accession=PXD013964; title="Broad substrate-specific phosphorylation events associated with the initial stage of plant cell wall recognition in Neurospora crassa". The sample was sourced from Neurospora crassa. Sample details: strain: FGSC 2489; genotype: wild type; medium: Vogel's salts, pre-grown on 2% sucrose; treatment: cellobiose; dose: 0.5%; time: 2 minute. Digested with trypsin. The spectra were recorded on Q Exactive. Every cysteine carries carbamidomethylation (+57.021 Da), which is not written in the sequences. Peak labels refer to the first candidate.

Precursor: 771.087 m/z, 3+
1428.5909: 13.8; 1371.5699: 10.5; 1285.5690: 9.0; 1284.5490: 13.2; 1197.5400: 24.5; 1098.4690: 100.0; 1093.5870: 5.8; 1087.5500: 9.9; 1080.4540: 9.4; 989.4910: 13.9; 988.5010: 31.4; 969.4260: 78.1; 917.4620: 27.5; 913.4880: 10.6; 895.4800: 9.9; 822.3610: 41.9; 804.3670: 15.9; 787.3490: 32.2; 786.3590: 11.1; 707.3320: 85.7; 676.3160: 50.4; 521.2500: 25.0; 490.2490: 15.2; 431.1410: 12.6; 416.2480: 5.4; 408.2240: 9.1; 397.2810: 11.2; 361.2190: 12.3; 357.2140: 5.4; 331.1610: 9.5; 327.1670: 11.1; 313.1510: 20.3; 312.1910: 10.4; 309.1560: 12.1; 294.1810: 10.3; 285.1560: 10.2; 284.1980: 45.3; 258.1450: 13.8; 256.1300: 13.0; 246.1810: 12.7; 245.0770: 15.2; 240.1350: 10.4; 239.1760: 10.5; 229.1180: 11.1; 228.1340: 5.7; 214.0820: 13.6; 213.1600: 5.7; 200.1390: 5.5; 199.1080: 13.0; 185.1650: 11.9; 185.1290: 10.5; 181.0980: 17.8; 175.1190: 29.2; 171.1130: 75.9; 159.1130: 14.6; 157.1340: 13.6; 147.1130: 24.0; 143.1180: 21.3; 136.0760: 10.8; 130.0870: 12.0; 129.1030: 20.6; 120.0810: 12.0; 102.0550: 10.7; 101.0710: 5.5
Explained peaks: y1 +K at 147.1130; y2 +V at 246.1810; y4 +DE at 490.2490; y6 +GE at 676.3160; y7 +Q at 804.3670; y8 +I at 917.4620; y9 +A at 988.5010; y10 +V at 1087.5500; b2 +VA at 171.1130; b3 +I at 284.1980; b4 +I at 397.2810; b9 at 913.4880; y1-H2O at 129.1030; y1-NH3 at 130.0870; y3-H2O at 357.2140; y7-H2O at 786.3590; y7-NH3 at 787.3490; b9-H2O at 895.4800; b11-H2O at 1093.5870; a2 at 143.1180; int. PTI-H2O at 294.1810; int. PTI at 312.1910; int. GEDE at 431.1410; imm(Q) at 101.0710; imm(E) at 102.0550
Candidates:
#1 VAIITQGTEPTIVAIQGEDEVK (confidence 99%)
Modifications: none | Chemical formula: C101H171N25O36 | Monoisotopic mass: 2310.2319 Da | Cleavages seen: 12 of 21 | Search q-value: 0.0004 | From protein: adenosine kinase (NCU00414, Q7RYP8) | Location: 364-385 | Observed mass: 2310.239 Da | Residues whose order the peaks leave open: V1-A2, T5-E9, P10-I12, G17-E18, D19-E20